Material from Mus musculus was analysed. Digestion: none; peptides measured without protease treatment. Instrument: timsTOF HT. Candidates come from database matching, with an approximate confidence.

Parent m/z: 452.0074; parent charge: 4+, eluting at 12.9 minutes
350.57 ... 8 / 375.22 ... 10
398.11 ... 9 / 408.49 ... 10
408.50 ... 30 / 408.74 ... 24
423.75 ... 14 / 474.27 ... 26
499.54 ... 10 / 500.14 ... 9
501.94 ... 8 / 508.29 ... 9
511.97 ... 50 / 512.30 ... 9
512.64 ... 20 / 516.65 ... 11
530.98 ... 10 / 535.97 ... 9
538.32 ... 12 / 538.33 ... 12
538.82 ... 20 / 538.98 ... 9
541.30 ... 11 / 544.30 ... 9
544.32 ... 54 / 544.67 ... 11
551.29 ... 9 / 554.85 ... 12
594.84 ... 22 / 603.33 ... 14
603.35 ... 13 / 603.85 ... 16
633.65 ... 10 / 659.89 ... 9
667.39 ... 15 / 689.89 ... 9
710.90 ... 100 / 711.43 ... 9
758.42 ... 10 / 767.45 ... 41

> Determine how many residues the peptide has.
Its length is 15 residues.

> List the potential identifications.
- SSPLSKELRQKYNVR, firm, 99%

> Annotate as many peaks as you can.
y11++	710.90
y13+++	544.32
y12+++	511.97
y12++	767.45
y11+++	474.27
y8++	538.82
y9++ iso1	603.85
y10++	667.39
y9++	603.35
y4	551.29
b14+++	544.30